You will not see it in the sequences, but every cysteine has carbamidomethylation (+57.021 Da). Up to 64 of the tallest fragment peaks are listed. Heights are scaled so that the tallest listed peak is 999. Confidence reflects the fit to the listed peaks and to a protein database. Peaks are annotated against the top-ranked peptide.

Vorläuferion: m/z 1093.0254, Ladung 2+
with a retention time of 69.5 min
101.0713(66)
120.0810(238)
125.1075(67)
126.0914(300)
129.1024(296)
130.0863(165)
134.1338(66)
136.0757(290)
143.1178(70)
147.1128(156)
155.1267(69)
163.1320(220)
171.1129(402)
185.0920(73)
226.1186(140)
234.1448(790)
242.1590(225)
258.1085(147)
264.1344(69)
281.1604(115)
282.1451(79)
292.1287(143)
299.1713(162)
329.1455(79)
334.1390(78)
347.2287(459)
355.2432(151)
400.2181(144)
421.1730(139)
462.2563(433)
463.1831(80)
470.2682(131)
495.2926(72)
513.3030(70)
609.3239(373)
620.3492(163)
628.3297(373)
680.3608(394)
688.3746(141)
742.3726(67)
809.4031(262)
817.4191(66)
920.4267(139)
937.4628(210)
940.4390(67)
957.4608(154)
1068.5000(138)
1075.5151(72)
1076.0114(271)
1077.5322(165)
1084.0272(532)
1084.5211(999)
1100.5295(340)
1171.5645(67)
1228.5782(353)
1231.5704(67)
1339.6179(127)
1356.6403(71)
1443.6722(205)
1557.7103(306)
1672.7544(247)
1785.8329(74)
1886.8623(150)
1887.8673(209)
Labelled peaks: Q immonium = 101.0713, F immonium = 120.0810, y1-H2O = 129.1024, y1-NH3 = 130.0863, Y immonium = 136.0757, a1 = 143.1178, y1 = 147.1128, b1 = 171.1129, y2 = 234.1448, internal-QE = 258.1085, internal-YQ-CO = 264.1344, b2-H2O = 281.1604, b2-NH3 = 282.1451, internal-YQ = 292.1287, b2 = 299.1713, internal-QEA = 329.1455, internal-AFD = 334.1390, y3 = 347.2287, b3 = 400.2181, internal-YQE = 421.1730, y4 = 462.2563, internal-EAFD = 463.1831, b4-H2O = 495.2926, b4 = 513.3030, y5 = 609.3239, b5 = 628.3297, y6 = 680.3608, b6 = 742.3726, y7 = 809.4031, y8-NH3 = 920.4267, y8 = 937.4628, b8-NH3 = 940.4390, b8 = 957.4608, b10-NH3 = 1068.5000, precursor-H2O++ = 1084.0272, precursor-H2O++ iso1 = 1084.5211, y9 = 1100.5295, y10 = 1171.5645, y11 = 1228.5782, y12-NH3 = 1339.6179, y12 = 1356.6403, y13 = 1443.6722, y14 = 1557.7103, y15 = 1672.7544, y16 = 1785.8329, y17 = 1886.8623, y17 iso1 = 1887.8673
Top candidate: [Acetyl]-KQTIDNSQGAYQEAFDISK
Confidence in the match: firm, 99%
Other candidates: none
Molecular formula: C94H145N25O35 | Calculated mass: 2184.0335 Da | Mass error: +1.3 ppm | Share of listed intensity explained: 82% | Species: Homo sapiens | Precursor neutral mass: 2184.036 Da | Order taken from the database: none

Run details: The material is from Homo sapiens. Experimental condition: strain: SH-SY5Y; material: cells; genotype: tetracycline-inducible TrkA expression, induced; treatment: NGF, unstimulated control (SILAC mix); method: Q Exactive, triple SILAC labelling; extract: whole proteome, fractionated; silac time points: 0, 24, 48 h; fraction: F9. The proteins were cleaved with trypsin. Method used for fragmentation: HCD.